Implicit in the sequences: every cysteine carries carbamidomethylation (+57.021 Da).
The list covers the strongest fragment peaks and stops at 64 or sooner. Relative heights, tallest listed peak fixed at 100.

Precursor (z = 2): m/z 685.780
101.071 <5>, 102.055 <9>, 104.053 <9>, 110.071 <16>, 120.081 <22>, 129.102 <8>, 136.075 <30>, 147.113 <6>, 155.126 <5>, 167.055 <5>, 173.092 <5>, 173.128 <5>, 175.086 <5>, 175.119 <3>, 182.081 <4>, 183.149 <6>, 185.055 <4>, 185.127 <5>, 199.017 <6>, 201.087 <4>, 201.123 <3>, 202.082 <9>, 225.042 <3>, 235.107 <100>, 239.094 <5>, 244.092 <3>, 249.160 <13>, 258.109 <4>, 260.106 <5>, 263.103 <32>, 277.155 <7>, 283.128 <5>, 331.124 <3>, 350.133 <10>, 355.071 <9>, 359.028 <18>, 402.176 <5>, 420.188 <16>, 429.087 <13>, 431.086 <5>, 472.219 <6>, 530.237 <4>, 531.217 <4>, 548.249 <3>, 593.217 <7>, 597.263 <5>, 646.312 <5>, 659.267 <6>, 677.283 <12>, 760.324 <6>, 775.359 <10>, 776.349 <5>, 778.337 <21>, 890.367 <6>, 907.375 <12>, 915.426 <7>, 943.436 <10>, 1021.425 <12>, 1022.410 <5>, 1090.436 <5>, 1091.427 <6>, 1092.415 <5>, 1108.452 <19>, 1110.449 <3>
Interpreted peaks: imm Q 101.07, imm E 102.06, imm H 110.07, imm F 120.08, imm Y 136.08, y1 182.08, SN internal 202.08, a2 235.11, NE internal 244.09, EQ internal 258.11, b2 263.10, y2 283.13, SNE internal 331.12, b3 350.13, y3-H2O 402.18, y3 420.19, y4-H2O 530.24, y4-NH3 531.22, y4 548.25, b5 593.22, y5-H2O 659.27, y5 677.28, y6-H2O 760.32, y6 778.34, y7 907.38, y8 1021.43, y9-H2O 1090.44, y9-NH3 1091.43, y9 1108.45
Proposed peptide: DFSNETEQHTY
Est. probability: 99%
Monoisotopic mass: 1369.5422 Da
Intensity explained: 64%
Backbone bonds with an ion: 9 of 10
Source protein: Nonsense-mediated mRNA decay factor SMG7 (SMG7, Q92540)
Residues: 310-320
Precursor neutral mass: 1369.545 Da
Order taken from the database: D1-F2

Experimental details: The biological material was derived from Homo sapiens. Recorded for this sample: material: breast tumour tissue (FFPE) spiked with super-SILAC mix. Fragmented using HCD.